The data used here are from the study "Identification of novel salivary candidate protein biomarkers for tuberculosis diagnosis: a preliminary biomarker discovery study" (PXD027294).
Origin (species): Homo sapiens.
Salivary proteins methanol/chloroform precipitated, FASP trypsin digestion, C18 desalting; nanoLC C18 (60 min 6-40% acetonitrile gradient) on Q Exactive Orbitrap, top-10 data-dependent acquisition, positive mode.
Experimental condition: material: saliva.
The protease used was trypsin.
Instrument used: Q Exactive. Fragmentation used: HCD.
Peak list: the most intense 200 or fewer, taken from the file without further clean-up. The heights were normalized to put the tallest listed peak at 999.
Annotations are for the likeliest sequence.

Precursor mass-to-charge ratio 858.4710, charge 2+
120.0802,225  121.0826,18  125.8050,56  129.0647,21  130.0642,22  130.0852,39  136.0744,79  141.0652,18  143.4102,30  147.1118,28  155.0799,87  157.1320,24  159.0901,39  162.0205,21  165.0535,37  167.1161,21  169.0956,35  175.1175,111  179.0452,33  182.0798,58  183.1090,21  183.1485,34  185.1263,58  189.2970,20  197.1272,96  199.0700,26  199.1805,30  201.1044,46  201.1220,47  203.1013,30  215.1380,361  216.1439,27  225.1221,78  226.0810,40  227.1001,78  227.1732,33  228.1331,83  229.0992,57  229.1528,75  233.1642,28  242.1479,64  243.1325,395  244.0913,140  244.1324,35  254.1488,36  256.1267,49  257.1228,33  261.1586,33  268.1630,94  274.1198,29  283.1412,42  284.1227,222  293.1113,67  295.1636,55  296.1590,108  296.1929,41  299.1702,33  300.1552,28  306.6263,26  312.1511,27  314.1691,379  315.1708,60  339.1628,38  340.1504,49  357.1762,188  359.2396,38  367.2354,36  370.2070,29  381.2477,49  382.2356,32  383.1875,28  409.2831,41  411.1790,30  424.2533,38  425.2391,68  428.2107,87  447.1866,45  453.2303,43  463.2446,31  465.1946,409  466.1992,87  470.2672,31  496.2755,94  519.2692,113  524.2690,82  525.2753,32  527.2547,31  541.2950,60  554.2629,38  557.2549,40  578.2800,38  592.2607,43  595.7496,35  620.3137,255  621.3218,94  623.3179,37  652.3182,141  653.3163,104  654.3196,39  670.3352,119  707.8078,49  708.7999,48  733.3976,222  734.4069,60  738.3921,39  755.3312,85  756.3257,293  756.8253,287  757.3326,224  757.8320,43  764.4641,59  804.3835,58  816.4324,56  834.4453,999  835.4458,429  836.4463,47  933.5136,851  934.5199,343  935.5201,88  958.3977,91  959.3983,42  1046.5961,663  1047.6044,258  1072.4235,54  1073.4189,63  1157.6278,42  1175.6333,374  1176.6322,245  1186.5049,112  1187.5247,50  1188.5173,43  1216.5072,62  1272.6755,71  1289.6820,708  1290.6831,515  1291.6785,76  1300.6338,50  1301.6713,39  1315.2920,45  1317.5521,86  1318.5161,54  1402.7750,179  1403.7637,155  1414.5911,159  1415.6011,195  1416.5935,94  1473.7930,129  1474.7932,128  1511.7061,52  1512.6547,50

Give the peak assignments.
- 175.1175: y1
- 359.2396: y3
- 519.2692: y4
- 620.3137: y5
- 733.3976: y6
- 834.4453: y7
- 933.5136: y8
- 1046.5961: y9
- 1175.6333: y10
- 1289.6820: y11
- 1402.7750: y12
- 1473.7930: y13
- 243.1325: b2
- 314.1691: b3
- 541.2950: b5
- 670.3352: b6
- 816.4324: y7-H2O
- 1157.6278: y10-H2O
- 225.1221: b2-H2O
- 296.1590: b3-H2O
- 524.2690: b5-NH3
- 215.1380: a2
- 157.1320: internal LA-CO
- 185.1263: internal LA
- 201.1220: internal VT
- 226.0810: internal NE-H2O
- 228.1331: internal LN
- 244.0913: internal NE
- 274.1198: internal C(+57.02)L
- 299.1702: internal ALN
- 339.1628: internal LNE-H2O
- 357.1762: internal LNE
- 428.2107: internal ALNE
- 216.1439: a2 M+1
- 315.1708: b3 M+1
- 525.2753: b5-NH3 M+1
- 621.3218: y5 M+1
- 734.4069: y6 M+1
- 835.4458: y7 M+1
- 836.4463: y7 M+2
- 934.5199: y8 M+1
- 935.5201: y8 M+2
- 1047.6044: y9 M+1
- 1176.6322: y10 M+1
- 1290.6831: y11 M+1
- 1291.6785: y11 M+2
- 1474.7932: y13 M+1

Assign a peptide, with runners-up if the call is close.
ELALNELVTLTC(+57.02)LAR
Estimated probability: 99%

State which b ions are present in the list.
b2, b3, b5 and b6.

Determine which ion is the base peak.
m/z 834.4453, ion y7, the last 7 residues (TLTCLAR), charge 1+.

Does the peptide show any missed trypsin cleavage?
Count: 0.

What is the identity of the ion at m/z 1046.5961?
The peak at m/z 1046.5961 comes from y9, that is, the last 9 residues (LVTLTCLAR), charge 1+.